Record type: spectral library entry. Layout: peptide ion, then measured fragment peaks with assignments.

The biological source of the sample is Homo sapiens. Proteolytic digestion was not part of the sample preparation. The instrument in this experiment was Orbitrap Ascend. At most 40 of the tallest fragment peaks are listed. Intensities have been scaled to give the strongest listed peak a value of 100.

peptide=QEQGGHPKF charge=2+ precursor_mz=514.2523
110.071	10	H immonium
112.051	7	?
129.102	12	?
130.050	17	?
148.061	27	?
152.057	8	?
183.113	34	?
199.072	8	?
217.082	12	?
226.155	26	?
235.093	41	?
241.082	8	b2-17
294.182	10	y2
377.189	7	y7-17^2
391.234	37	y3
487.696	7	?
496.702	10	?
508.253	9	?
536.246	22	?
583.248	7	?
592.248	7	?
619.258	19	b6-18
620.245	15	b6-17
637.288	7	?
642.336	19	y6
665.290	39	?
682.316	29	?
753.370	17	y7-17
770.398	12	y7
782.298	11	?
793.348	66	?
800.306	7	?
817.336	8	?
844.408	27	b8-18
862.369	31	?
880.381	22	?
993.445	12	?
1009.488	100	?
1010.478	38	?
1027.495	12	precursor
Confidence in the match: 0.99

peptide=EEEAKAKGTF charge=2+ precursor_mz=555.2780
120.081	4	F immonium
129.102	11	?
132.102	2	?
135.034	4	?
136.062	2	?
166.086	5	y1
195.077	3	?
200.140	4	?
203.103	2	?
213.087	3	?
231.097	7	a2
241.082	10	b2-18
259.093	5	b2
267.134	3	y2
334.691	2	?
370.125	4	b3-18
388.118	4	?
417.230	3	y8-18^2
441.164	2	b4-18
449.737	2	?
452.251	5	y4
463.734	2	b9-18^2
472.740	6	b9^2
481.746	4	y9-18^2
482.571	2	?
490.754	3	y9^2
518.164	2	?
523.288	8	y5
651.386	5	y6
686.382	3	?
722.420	8	y7
768.393	3	b7-18
786.402	3	b7
851.465	6	y8
960.382	3	?
1026.494	4	?
1073.531	17	?
1091.537	89	?
1108.638	7	?
1109.549	100	precursor
Confidence in the match: 0.99

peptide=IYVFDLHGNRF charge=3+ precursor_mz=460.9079
121.002	20	?
121.018	18	?
121.025	28	?
121.042	19	?
121.049	17	?
121.057	14	?
121.064	21	?
121.080	18	?
123.081	12	?
133.086	39	?
136.076	85	Y immonium
153.055	28	?
181.086	12	?
235.145	28	?
239.154	45	?
249.160	35	a2
315.660	20	y5^2
331.165	14	?
362.171	16	VFD internal
372.201	18	y6^2
379.191	12	?
407.151	16	?
407.184	14	?
425.159	22	?
425.199	18	?
429.715	21	y7^2
443.169	45	?
443.206	39	?
443.241	17	?
443.275	12	?
493.252	42	y4
630.310	36	y5
701.393	19	?
743.398	26	y6
745.421	26	?
827.496	15	?
858.422	50	y7
1005.494	100	y8
1104.555	77	y9
1267.623	53	y10
Confidence in the match: 0.99

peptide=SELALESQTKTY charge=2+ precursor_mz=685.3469
110.071	4	?
120.081	4	?
129.102	8	?
136.076	10	Y immonium
165.055	5	?
182.081	9	y1
189.087	14	a2
217.082	20	b2
230.150	4	TK internal
231.098	3	?
283.129	9	y2
316.150	5	?
318.155	5	?
330.166	15	b3
338.146	13	?
341.019	5	?
401.204	7	b4
407.177	3	?
411.223	4	y3
430.089	6	?
506.703	4	?
512.272	4	y4
585.776	14	?
633.299	8	?
667.232	4	?
711.135	3	?
727.362	8	y6
788.418	4	?
856.406	17	y7
920.406	22	?
941.458	4	b9-18
969.486	19	y8
1033.489	16	?
1040.527	23	y9
1153.622	4	y10
1168.444	3	?
1170.553	4	?
1188.616	3	b11
1192.268	3	?
1369.641	100	?
Confidence in the match: 0.99